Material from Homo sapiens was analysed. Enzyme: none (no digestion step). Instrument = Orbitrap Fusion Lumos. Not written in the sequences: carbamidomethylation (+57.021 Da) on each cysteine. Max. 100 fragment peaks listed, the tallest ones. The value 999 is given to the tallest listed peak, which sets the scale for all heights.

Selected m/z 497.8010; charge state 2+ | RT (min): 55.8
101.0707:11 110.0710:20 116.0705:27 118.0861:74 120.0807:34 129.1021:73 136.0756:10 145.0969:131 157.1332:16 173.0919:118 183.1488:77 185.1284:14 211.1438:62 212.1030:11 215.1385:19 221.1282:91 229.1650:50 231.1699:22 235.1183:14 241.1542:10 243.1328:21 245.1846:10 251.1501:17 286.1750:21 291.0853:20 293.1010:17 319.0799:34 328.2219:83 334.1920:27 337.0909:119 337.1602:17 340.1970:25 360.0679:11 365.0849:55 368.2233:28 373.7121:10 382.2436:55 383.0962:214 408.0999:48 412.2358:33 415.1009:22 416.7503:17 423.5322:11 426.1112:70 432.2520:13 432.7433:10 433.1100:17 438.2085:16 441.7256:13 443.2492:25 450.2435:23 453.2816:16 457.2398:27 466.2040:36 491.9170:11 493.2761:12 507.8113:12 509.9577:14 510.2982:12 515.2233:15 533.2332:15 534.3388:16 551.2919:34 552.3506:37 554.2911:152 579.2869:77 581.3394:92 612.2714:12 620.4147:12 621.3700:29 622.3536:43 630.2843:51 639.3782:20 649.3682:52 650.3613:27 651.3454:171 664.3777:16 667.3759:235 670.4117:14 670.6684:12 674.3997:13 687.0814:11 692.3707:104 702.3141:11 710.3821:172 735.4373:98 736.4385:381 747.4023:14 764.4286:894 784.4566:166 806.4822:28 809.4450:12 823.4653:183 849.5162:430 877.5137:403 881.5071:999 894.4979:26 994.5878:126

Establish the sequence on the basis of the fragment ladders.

Since the precursor at m/z 497.8010 has charge 2+, its neutral mass is 993.587 Da.

y fragments, read from the C-terminus, starting with one water and one proton (19.018):
y1 118.0861: +99.0683 = V
y2 231.1699: +113.0838 = L/I
y3 328.2219: +97.0520 = P
y4 443.2492: +115.0273 = D
y6 670.4117: +227.1625 = perhaps K + V (order unknown)
y7 784.4566: +114.0449 = N
y8 881.5071: +97.0505 = P
From the last y ion to the whole peptide (MH+): 113.09 = L/I

b ions read from the N-terminal end; the starting point is a proton (1.007):
b2 211.1438: +210.1365 = perhaps L/I + P (order unknown)
b4 453.2816: +242.1378 = perhaps E + L/I, or K + N (order unknown)
b5 552.3506: +99.0690 = V
b6 667.3759: +115.0253 = D
b7 764.4286: +97.0527 = P
b8 877.5137: +113.0851 = L/I
Whole peptide (MH+, less water) minus the last b ion: 99.07 = V

b 453.2816 plus y 670.4117 differs from the neutral mass plus two protons by 128.09 = K

Result: LPNKVDPLV, 993.586 Da (calculated). The masses do not tell L from I, so that choice is not read from the ladders.

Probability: 0.99
Assignments:
  118.0861 y1
  183.1488 a2
  211.1438 b2
  212.1030 internal PN
  231.1699 y2
  328.2219 y3
  334.1920 b6^2
  340.1970 internal PNK
  373.7121 b7-H2O^2
  432.2520 y8-H2O^2
  432.7433 y8-NH3^2
  443.2492 y4
  453.2816 b4
  457.2398 internal NKVD
  534.3388 b5-H2O
  552.3506 b5
  554.2911 internal PNKVD
  639.3782 a6
  649.3682 b6-H2O
  651.3454 internal PNKVDP
  667.3759 b6
  670.4117 y6
  736.4385 a7
  747.4023 b7-NH3
  764.4286 b7
  784.4566 y7
  849.5162 a8
  877.5137 b8
  881.5071 y8
  994.5878 precursor